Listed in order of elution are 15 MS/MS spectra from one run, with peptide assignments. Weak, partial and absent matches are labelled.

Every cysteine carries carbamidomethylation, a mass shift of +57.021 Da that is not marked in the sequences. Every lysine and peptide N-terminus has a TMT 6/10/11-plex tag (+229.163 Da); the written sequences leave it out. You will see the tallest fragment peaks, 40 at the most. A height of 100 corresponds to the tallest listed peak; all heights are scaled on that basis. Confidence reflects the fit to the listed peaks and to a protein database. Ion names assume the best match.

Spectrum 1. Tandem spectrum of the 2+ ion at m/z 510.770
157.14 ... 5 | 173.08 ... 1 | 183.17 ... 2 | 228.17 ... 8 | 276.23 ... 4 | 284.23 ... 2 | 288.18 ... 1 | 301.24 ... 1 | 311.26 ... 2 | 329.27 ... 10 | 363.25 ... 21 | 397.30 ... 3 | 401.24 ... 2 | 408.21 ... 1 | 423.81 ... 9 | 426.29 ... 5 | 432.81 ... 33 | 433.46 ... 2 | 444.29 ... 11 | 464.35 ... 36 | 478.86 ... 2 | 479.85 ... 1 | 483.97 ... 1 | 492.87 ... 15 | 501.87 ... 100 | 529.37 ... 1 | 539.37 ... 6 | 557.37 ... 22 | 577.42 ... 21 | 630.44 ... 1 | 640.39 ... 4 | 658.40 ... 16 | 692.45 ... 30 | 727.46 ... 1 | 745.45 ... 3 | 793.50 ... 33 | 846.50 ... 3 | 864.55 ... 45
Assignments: -
Proposed sequence: unknown

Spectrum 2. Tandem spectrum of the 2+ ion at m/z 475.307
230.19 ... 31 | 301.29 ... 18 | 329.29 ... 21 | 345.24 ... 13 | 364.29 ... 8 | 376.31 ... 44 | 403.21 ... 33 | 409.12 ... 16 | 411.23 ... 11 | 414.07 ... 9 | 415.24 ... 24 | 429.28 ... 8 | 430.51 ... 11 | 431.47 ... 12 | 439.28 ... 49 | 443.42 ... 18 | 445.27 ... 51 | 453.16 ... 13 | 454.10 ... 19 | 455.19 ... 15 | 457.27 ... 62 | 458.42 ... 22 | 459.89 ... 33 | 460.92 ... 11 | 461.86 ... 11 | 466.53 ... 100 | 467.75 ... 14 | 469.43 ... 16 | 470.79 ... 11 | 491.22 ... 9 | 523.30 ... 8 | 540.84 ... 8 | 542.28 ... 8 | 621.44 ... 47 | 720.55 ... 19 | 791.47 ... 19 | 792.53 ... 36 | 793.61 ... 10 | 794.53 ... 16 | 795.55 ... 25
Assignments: -
Proposed sequence: unidentified

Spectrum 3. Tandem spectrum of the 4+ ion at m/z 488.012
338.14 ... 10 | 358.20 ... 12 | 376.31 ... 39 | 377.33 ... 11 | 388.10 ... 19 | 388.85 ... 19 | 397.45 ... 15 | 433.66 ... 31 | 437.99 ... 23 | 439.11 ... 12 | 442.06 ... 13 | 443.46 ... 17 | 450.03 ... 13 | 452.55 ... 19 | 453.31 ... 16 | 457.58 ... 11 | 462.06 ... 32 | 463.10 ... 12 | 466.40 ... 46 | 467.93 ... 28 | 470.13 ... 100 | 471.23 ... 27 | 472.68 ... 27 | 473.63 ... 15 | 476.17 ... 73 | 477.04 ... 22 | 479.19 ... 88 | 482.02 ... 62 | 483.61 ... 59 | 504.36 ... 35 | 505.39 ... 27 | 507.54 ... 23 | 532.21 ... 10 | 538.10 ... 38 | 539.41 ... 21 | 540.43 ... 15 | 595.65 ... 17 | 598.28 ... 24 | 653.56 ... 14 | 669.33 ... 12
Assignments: -
Proposed sequence: not identified

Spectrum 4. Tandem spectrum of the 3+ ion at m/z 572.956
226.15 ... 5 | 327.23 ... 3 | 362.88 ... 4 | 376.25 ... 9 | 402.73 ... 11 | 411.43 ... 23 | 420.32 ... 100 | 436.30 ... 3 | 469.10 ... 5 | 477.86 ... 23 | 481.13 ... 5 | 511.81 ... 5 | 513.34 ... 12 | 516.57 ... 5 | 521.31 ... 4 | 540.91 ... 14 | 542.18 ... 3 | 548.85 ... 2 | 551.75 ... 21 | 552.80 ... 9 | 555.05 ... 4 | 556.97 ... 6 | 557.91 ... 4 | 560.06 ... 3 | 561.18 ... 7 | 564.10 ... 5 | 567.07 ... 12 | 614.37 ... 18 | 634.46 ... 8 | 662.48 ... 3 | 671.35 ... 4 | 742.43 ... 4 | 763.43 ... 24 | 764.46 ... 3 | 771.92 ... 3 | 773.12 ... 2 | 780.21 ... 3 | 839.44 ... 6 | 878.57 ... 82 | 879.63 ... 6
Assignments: -
Proposed sequence: no reliable match

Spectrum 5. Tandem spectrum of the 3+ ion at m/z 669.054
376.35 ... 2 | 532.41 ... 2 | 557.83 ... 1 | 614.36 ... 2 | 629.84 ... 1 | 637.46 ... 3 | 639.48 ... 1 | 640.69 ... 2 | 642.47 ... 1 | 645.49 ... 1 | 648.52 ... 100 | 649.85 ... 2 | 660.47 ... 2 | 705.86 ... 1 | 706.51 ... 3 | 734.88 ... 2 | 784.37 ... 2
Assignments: -
Proposed sequence: unknown

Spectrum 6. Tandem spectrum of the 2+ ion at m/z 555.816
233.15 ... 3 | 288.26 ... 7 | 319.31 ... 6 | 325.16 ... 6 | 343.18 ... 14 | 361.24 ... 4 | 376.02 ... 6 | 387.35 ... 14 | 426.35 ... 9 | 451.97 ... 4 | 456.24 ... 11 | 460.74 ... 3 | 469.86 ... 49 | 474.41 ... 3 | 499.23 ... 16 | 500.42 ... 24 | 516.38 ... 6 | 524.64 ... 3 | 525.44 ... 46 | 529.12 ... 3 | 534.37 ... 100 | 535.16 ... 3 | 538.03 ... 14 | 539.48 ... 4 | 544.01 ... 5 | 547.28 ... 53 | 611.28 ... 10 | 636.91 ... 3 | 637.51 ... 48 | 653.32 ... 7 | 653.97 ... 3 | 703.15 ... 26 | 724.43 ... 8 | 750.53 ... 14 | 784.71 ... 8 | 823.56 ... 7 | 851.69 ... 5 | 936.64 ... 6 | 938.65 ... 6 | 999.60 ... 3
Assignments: -
Proposed sequence: no peptide assigned

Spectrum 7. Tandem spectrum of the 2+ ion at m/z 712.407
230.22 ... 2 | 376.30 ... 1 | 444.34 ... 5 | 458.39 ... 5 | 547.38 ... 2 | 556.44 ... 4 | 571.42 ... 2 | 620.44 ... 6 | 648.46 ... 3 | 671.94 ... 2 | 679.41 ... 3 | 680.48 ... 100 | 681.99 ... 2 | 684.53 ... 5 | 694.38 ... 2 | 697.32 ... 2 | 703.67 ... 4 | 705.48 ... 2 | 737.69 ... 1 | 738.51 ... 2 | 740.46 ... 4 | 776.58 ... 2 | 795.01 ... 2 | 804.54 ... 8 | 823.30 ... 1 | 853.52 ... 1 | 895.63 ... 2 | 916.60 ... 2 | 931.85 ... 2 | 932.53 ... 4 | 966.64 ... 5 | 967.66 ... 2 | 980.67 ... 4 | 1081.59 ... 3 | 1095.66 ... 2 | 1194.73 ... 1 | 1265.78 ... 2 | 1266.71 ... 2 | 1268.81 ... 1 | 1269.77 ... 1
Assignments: -
Proposed sequence: unassigned

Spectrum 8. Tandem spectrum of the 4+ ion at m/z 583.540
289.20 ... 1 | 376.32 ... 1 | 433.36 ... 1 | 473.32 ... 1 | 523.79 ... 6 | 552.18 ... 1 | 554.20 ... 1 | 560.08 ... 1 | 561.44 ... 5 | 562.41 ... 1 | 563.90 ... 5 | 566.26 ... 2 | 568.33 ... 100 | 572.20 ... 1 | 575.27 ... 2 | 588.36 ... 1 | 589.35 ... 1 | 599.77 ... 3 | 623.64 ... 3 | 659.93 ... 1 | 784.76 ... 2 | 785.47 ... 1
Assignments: -
Proposed sequence: unassigned

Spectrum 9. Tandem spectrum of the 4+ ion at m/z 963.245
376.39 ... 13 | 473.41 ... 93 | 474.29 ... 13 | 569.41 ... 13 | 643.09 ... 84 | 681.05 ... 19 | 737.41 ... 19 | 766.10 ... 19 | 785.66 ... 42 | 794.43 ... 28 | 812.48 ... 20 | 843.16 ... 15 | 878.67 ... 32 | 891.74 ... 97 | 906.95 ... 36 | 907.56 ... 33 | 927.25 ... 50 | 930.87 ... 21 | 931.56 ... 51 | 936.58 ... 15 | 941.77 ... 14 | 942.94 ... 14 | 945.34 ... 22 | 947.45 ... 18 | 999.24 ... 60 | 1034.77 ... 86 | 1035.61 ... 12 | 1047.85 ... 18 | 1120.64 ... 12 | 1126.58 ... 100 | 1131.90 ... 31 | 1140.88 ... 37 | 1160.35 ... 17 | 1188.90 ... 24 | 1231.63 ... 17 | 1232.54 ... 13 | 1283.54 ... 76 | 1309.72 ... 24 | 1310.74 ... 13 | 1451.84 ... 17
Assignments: -
Proposed sequence: unknown

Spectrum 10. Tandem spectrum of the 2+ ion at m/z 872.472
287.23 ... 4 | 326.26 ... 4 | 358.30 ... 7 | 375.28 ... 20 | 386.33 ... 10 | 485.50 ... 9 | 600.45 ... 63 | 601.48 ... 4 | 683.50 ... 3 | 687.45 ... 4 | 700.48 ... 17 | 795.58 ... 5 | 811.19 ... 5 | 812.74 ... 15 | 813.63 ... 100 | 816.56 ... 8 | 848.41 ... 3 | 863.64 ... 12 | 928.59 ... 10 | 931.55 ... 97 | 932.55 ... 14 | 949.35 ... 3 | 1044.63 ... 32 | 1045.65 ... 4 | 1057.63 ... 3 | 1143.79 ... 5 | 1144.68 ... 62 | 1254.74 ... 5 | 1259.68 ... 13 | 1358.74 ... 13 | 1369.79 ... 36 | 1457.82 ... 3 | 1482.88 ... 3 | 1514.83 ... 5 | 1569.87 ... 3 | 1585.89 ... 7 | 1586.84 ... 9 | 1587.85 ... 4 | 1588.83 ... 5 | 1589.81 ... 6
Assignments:
700.48,y4
1457.82,y11
287.23,b1 +G
1044.63,b8
358.30,y1-H2O
683.50,y4-NH3
813.63,y5-H2O
928.59,y6-H2O
863.64,p-H2O^2+
Proposed sequence: GEGPEVDMNLPK (confidence 30%)

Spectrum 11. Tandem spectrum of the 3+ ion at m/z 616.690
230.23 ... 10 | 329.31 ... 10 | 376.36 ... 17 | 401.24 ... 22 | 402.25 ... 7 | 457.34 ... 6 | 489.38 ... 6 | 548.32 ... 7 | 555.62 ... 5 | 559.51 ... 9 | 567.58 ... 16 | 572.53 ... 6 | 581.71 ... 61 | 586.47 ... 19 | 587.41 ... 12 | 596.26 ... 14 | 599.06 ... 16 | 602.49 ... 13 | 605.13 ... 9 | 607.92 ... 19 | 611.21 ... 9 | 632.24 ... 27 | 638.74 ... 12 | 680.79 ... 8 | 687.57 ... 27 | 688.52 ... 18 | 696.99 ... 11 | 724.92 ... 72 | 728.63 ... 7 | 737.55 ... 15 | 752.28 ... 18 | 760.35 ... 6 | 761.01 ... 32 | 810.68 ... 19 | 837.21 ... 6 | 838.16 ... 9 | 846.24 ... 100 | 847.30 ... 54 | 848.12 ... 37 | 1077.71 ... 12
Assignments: -
Proposed sequence: unassigned

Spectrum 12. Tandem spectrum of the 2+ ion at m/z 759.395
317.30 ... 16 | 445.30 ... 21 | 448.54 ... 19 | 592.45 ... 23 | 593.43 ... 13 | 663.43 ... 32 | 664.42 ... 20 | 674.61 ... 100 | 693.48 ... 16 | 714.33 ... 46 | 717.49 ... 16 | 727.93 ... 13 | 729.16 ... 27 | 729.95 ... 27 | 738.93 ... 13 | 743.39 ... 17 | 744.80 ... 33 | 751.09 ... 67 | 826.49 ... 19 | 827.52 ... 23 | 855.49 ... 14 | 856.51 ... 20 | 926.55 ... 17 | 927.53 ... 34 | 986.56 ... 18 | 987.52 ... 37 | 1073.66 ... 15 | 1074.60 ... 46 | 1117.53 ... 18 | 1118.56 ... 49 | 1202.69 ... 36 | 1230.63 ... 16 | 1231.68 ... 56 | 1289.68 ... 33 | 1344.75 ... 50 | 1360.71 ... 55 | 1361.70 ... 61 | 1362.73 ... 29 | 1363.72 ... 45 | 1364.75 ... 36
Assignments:
855.49,y6
926.55,y7 +A
1073.66,y8 +F
317.30,b1 +S
445.30,b2 +Q
592.45,b3 +F
663.43,b4 +A
826.49,b5 +Y
986.56,b6 +C
1117.53,b7 +M
1230.63,b8 +L
Proposed sequence: SQFAYCMLIR (confidence 99%)
Elemental formula: C65[13C]4H109N16[15N]O17S2 | Explained intensity: 17% | From protein: Coatomer subunit gamma-2 (COPG2, Q9UBF2) | Position in protein: 225-234 | Taxon: Homo sapiens

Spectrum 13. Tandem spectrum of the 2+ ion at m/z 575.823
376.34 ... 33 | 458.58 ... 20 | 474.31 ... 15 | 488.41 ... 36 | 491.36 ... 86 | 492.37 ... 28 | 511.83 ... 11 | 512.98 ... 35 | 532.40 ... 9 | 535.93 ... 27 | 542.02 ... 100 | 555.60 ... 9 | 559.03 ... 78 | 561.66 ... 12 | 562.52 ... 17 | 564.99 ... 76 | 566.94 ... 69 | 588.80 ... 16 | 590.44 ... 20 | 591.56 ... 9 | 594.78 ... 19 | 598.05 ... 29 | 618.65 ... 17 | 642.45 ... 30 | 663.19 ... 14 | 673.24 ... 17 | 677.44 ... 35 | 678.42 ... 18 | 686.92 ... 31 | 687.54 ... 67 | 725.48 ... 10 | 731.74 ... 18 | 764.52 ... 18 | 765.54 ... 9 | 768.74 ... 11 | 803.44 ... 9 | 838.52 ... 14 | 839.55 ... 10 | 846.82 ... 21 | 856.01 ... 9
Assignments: -
Proposed sequence: unidentified

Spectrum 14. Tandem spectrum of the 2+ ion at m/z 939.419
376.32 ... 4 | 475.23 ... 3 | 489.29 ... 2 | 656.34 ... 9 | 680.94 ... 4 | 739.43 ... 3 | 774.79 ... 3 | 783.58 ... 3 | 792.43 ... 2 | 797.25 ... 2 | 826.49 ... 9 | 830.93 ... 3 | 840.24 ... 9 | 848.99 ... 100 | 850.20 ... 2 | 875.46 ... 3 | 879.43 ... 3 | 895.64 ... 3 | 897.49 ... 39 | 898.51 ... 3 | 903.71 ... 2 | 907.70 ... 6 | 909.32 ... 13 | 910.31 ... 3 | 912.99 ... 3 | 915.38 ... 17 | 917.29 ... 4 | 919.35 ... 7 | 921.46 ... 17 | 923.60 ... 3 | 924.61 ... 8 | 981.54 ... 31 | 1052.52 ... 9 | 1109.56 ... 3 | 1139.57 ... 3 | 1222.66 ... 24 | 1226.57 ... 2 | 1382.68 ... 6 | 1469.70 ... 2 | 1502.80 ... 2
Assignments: -
Proposed sequence: no confident match

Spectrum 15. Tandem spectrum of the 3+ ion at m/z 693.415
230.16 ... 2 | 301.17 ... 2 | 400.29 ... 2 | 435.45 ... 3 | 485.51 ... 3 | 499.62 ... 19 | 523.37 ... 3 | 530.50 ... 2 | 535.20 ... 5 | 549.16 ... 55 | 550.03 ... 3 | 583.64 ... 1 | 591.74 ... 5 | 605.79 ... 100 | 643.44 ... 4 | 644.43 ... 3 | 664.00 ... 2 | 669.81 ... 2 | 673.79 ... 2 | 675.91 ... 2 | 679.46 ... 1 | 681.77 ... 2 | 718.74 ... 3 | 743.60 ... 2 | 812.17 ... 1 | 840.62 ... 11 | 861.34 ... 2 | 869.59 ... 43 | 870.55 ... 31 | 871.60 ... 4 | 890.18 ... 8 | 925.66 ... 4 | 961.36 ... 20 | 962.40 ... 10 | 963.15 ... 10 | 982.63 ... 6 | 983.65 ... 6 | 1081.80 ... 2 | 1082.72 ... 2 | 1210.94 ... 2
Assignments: -
Proposed sequence: no reliable match

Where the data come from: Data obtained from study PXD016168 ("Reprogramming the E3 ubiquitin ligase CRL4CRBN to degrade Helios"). This one is from Homo sapiens. Recorded for this sample: run type: fraction series; strain: Jurkat; material: cells; health: T-cell acute lymphoblastic leukemia cell line; time: 4 hours; tmt channels: vehicle (DMSO) x3, ALV1 1 µM, ALV2 1 µM; fraction: 21. Digest: trypsin. The measurements used Orbitrap Fusion Lumos as the mass spectrometer and CID for fragmentation. Fragment tolerance: 0.5 m/z.